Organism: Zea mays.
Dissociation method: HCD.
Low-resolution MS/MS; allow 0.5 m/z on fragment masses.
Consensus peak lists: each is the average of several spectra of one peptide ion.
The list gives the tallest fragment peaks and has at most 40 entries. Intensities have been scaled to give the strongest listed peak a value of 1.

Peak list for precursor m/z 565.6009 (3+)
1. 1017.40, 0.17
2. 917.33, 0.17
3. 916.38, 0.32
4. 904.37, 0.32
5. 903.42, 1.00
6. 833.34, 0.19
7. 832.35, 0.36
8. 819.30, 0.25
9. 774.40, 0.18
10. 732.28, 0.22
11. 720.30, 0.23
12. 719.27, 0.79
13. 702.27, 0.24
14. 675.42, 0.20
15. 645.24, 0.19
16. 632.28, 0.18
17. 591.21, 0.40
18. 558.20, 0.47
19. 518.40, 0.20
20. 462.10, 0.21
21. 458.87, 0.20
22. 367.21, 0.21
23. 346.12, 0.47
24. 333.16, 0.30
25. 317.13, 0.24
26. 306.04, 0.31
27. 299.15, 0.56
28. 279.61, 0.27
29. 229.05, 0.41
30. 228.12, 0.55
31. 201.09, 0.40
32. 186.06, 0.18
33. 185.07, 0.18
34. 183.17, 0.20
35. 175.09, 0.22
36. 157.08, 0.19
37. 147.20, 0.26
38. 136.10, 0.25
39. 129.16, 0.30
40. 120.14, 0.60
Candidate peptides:
  GKFNNAFPSSSPDGNR	99%
Mods: none
Calculated mass: 1693.7808 Da
Stretches of unproven order: G1-F3, N4-A6, P8-S9, P12-D13, G14-N15
Interpreted peaks:
immonium F	120.14
y1-H2O	157.08
y1	175.09
y5++	279.61
b6++	317.13
b3	333.16
y3	346.12
y9++	458.87
y5	558.20
b6	632.28
y6	645.24
b13++	675.42
y7	732.28
y8 or y15++	819.30
y9	916.38
y9 M+1	917.33